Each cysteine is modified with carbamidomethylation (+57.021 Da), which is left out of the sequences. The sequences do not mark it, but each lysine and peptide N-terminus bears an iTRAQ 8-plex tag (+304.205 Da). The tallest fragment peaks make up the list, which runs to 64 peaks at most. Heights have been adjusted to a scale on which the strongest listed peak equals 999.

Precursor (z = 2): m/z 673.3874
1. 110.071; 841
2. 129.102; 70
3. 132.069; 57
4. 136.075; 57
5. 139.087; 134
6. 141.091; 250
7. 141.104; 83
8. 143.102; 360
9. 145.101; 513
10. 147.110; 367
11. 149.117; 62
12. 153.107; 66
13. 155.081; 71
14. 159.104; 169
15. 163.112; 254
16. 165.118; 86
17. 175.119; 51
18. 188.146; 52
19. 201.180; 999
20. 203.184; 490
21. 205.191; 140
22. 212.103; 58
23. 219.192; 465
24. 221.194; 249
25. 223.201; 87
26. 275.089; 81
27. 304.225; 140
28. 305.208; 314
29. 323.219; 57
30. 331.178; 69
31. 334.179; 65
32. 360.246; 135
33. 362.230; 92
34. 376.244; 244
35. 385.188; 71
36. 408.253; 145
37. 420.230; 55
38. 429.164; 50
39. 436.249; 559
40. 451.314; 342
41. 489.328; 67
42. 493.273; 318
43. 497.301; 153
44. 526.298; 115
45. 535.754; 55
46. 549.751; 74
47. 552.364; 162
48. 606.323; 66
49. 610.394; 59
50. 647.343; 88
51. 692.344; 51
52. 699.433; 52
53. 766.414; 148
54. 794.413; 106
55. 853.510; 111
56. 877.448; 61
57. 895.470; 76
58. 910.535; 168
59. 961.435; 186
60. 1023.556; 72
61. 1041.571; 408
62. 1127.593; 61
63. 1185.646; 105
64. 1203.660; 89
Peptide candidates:
1. MGPGFTK	confident
Mods: only the fixed ones
Elemental formula: C47[13C]14H100N14[15N]2O15S
Calculated monoisotopic mass: 1344.7685 Da
Matched intensity: 19%
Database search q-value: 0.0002
Observed mass: 1344.760 Da
Fragment ions:
408.253 → a1
436.249 → b1
451.314 → y1
493.273 → b2
552.364 → y2
647.343 → b4
699.433 → y3
794.413 → b5
853.510 → y5
877.448 → b6-H2O
895.470 → b6
910.535 → y6

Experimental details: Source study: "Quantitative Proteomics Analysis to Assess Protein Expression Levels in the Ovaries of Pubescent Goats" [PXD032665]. Sample source (organism): Capra hircus. For digestion, trypsin was used. Instrument = Q Exactive HF.